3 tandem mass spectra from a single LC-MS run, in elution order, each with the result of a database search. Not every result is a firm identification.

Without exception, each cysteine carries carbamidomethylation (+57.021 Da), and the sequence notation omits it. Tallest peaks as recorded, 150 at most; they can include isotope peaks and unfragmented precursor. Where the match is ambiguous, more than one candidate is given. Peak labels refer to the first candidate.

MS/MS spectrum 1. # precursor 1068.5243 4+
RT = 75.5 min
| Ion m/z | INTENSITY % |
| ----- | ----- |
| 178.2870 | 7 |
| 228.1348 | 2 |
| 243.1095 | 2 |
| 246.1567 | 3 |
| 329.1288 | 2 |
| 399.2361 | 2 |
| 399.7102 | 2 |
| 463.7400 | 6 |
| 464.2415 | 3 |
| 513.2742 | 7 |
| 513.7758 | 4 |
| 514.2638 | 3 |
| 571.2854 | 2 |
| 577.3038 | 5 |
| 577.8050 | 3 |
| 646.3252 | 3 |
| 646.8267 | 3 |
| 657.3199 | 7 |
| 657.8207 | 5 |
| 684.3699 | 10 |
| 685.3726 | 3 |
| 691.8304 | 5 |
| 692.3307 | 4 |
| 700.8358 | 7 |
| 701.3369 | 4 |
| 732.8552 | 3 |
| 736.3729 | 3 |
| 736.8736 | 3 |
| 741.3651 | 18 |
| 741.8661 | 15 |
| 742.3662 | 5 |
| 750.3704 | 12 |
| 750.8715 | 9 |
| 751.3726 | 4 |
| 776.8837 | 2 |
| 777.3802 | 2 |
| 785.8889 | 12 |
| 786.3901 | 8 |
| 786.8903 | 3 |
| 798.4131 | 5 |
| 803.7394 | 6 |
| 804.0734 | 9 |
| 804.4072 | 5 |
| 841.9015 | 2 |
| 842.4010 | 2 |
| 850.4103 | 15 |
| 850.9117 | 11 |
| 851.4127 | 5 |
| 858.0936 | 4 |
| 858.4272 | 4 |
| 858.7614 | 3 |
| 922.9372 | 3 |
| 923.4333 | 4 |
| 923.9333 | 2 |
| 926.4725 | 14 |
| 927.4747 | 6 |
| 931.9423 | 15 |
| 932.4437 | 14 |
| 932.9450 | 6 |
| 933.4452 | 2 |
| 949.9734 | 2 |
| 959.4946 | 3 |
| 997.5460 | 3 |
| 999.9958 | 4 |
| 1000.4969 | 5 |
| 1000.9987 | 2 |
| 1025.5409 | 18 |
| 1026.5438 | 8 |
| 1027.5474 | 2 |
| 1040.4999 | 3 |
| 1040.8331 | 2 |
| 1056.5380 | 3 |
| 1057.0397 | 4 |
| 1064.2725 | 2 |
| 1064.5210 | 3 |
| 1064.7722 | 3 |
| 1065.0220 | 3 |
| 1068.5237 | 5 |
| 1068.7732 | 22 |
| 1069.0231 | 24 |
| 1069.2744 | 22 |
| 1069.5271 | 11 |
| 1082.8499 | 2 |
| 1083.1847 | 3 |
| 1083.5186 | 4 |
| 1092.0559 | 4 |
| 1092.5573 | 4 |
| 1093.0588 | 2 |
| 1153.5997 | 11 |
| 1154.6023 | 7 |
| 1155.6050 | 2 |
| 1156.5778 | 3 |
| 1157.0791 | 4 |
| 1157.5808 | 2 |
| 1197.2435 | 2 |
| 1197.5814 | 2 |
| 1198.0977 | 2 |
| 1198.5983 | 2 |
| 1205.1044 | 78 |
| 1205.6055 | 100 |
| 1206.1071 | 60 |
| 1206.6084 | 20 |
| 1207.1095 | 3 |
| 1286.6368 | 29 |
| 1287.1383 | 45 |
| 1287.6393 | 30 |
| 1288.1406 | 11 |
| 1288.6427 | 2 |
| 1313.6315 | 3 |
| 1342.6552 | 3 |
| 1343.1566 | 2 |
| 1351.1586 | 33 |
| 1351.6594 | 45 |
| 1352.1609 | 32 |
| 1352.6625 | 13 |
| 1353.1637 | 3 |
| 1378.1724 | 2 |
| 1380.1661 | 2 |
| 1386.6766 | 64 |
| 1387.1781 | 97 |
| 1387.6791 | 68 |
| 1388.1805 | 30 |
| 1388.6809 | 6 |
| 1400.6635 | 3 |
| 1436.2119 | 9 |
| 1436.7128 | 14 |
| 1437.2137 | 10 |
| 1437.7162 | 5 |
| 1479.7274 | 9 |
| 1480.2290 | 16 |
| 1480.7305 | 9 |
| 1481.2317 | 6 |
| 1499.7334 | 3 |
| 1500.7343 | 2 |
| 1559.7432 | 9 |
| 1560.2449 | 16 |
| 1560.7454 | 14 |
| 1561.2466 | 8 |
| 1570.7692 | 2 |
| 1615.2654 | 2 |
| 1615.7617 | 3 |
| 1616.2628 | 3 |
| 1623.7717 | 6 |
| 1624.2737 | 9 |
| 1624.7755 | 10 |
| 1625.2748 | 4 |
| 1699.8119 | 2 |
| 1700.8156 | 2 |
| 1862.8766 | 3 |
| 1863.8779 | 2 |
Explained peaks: nothing assigned
Sequences that fit: none found
Precursor neutral mass: 4270.068 Da

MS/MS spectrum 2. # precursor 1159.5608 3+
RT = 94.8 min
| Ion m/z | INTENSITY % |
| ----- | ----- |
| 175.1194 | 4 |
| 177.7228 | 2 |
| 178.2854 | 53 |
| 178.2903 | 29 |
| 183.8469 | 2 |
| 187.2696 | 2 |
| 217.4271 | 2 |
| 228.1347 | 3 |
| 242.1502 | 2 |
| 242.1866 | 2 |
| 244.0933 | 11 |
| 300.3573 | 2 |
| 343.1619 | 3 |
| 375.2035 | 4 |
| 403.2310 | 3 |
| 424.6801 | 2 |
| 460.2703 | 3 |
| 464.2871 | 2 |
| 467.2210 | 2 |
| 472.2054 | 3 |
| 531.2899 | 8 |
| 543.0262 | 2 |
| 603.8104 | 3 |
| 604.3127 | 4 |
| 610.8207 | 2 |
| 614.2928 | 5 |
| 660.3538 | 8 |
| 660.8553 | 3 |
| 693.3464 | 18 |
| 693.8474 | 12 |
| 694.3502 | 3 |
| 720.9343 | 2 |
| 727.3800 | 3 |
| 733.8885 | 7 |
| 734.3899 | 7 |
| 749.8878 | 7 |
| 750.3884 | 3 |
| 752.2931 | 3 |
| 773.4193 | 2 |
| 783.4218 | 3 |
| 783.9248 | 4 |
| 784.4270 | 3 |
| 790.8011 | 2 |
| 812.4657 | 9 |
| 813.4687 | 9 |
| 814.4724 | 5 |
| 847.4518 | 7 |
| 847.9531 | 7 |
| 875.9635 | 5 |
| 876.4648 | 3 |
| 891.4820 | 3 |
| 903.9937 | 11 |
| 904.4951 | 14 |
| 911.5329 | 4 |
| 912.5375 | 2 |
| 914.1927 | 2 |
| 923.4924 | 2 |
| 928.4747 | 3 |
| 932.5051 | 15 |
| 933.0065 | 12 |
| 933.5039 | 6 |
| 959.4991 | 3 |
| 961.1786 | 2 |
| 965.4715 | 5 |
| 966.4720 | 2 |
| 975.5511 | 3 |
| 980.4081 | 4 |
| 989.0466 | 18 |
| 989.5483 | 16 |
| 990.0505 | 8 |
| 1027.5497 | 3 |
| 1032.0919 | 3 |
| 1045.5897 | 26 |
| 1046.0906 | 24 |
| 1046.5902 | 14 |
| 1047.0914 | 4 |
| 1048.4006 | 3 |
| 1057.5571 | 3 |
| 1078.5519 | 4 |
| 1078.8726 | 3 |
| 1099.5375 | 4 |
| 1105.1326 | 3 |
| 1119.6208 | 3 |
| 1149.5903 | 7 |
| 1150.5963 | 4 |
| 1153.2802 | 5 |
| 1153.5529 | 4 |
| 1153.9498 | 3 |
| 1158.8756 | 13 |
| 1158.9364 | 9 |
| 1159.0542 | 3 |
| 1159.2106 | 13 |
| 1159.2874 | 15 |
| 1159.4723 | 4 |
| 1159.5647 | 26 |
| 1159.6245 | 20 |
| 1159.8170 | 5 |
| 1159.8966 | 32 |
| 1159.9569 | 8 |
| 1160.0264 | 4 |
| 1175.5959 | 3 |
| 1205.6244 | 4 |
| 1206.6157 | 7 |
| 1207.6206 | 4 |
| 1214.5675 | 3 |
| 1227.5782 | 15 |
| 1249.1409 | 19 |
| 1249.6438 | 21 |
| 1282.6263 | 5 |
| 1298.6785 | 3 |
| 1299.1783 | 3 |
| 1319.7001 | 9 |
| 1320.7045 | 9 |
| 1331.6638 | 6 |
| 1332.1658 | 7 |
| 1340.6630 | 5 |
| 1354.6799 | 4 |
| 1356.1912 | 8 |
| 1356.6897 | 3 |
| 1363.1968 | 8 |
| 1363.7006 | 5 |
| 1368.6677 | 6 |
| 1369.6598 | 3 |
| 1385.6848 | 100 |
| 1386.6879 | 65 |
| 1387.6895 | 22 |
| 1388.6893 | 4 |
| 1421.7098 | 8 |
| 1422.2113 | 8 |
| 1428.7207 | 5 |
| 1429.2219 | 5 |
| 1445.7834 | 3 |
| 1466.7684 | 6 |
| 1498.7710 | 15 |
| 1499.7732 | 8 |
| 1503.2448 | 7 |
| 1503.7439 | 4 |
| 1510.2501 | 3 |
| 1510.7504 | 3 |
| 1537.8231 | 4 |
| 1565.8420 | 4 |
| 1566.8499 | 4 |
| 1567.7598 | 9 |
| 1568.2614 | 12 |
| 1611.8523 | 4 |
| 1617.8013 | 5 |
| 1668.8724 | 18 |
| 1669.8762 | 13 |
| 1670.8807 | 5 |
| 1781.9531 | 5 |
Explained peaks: nothing assigned
Sequences that fit: unidentified
Precursor neutral mass: 3475.661 Da

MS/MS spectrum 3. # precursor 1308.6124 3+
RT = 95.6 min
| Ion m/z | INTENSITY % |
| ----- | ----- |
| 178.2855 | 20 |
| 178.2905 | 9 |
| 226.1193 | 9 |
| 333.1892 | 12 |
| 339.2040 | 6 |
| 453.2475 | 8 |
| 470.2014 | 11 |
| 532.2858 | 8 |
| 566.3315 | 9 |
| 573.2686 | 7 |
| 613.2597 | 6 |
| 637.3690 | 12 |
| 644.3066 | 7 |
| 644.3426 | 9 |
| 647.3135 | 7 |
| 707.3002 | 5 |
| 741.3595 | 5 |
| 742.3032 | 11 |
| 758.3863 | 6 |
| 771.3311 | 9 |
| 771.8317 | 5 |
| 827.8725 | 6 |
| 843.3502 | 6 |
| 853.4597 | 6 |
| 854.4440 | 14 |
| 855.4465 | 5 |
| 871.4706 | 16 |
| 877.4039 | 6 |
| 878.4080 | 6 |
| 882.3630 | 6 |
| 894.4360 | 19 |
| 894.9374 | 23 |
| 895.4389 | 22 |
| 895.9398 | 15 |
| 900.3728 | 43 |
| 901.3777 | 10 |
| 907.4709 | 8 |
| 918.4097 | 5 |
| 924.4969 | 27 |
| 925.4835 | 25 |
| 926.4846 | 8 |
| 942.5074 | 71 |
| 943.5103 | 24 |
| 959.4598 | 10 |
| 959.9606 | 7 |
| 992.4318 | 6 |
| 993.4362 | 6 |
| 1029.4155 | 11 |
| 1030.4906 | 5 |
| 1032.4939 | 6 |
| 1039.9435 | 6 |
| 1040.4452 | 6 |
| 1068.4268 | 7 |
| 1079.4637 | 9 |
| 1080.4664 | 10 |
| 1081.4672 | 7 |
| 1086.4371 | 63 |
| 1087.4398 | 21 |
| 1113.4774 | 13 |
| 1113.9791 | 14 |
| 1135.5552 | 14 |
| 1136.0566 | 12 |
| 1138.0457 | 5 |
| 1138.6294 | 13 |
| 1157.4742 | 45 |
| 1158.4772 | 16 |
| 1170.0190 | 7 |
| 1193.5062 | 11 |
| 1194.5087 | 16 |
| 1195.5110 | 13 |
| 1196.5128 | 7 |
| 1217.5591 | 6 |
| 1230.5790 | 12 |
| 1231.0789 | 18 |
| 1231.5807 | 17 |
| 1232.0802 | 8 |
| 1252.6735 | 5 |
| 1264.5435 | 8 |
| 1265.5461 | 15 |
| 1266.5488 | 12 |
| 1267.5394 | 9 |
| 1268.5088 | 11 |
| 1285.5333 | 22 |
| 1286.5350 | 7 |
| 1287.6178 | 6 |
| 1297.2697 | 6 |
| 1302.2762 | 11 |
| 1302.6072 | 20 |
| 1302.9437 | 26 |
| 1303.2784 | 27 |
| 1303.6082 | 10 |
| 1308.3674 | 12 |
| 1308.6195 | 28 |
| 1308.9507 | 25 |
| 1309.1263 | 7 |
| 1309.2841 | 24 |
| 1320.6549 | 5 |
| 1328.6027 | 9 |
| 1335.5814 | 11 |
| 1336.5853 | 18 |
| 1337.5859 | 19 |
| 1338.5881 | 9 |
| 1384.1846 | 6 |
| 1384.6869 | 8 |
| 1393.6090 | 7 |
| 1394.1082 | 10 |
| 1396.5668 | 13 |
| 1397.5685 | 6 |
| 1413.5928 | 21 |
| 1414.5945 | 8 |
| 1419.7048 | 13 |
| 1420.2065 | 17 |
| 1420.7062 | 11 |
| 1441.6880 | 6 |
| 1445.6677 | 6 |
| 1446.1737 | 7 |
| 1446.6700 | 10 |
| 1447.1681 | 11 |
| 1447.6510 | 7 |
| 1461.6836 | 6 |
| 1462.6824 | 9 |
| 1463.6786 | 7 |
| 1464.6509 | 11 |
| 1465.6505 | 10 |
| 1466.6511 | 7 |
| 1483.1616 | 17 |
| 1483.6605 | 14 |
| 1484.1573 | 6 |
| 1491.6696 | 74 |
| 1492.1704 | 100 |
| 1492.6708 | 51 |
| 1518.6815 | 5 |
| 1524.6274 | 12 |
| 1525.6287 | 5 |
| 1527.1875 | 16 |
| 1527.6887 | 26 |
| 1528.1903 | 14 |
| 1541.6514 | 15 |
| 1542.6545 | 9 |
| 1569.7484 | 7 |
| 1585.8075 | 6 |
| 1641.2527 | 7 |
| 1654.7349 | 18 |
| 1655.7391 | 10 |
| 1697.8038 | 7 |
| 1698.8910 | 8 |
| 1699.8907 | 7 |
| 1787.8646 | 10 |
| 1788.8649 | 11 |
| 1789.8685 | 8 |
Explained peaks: 470.2014 is y4 | 613.2597 is y5 +E(me) | 742.3032 is y6 +E | 843.3502 is y7 +T | 900.3728 is y8 +G | 1029.4155 is y9 +E | 1086.4371 is y10 +G | 1157.4742 is y11 +A | 1285.5333 is y12 +Q | 1413.5928 is y13 +Q | 707.3002 is y13++ | 1541.6514 is y14 +Q | 771.3311 is y14++ | 1654.7349 is y15 +L | 827.8725 is y15++ | 1039.9435 is y18++ +M(ox)NY | 1113.4774 is y19++ +F | 1170.0190 is y20++ +L | 1336.5853 is y23++ +FDA | 1393.6090 is y24++ +N | 1491.6696 is y26++ +PV | 1527.1875 is y27++ +A | 644.3426 is b6 | 758.3863 is b7 +N | 871.4706 is b8 +L | 942.5074 is b9 +A | 1138.6294 is b11 +PV | 1252.6735 is b12 +N | 1585.8075 is b15 +FDA | 1698.8910 is b16 +L | 882.3630 is y8-H2O | 1068.4268 is y10-H2O | 1268.5088 is y12-NH3 | 1396.5668 is y13-NH3 | 1524.6274 is y14-NH3 | 1483.1616 is y26-NH3++ | 1518.6815 is y27-NH3++ | 741.3595 is b7-NH3 | 853.4597 is b8-H2O | 854.4440 is b8-NH3 | 924.4969 is b9-H2O | 925.4835 is b9-NH3 | 1308.6195 is precursor+++ | 226.1193 is PQ internal | 339.2040 is PQL internal | 453.2475 is PQLN internal | 566.3315 is PQLNL internal | 573.2686 is PVNFD internal | 637.3690 is PQLNLA internal | 644.3066 is PVNFDA internal | 771.8317 is y14++ isotope | 855.4465 is b8-NH3 isotope | 901.3777 is y8 isotope | 926.4846 is b9-NH3 isotope | 943.5103 is b9 isotope | 1040.4452 is y18++ isotope | 1087.4398 is y10 isotope | 1113.9791 is y19++ isotope | 1158.4772 is y11 isotope | 1286.5350 is y12 isotope | 1308.9507 is precursor+++ isotope | 1309.2841 is precursor+++ 2nd isotope | 1394.1082 is y24++ isotope | 1397.5685 is y13-NH3 isotope | 1414.5945 is y13 isotope | 1483.6605 is y26-NH3++ isotope | 1484.1573 is y26-NH3++ 2nd isotope | 1492.1704 is y26++ isotope | 1492.6708 is y26++ 2nd isotope | 1525.6287 is y14-NH3 isotope | 1527.6887 is y27++ isotope | 1528.1903 is y27++ 2nd isotope | 1542.6545 is y14 isotope | 1655.7391 is y15 isotope | 1699.8907 is b16 isotope
Sequences that fit: {"GTFPQLNLAPVNFDALFM(ox)NYLQQQAGEGTEE(me)HQDA": "85%"}
Elemental formula: C173H255N45O58S | Monoisotopic mass: 3922.8108 Da | Explained intensity: 61% | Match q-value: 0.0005 | Precursor neutral mass: 3922.815 Da | Order taken from the database: G1-L6, P10-V11, F13-A15, M18-Y20, H32-A35

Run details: Biological source: Escherichia coli. The study examines how the 30S ribosomal subunit is recruited to mRNAs by ribosomal protein bS1 and RNA polymerase, combining cryo-EM, single-molecule fluorescence and whole-cell cross-linking mass spectrometry. These runs are peptide size-exclusion fractions of one cross-linked E. coli sample enriched by RNA polymerase (RpoB) pull-down, each injected once or twice. The sample: fraction: peptide SEC fraction 5. Digest: trypsin. The spectra come from Orbitrap Fusion Lumos, and fragmentation was by HCD.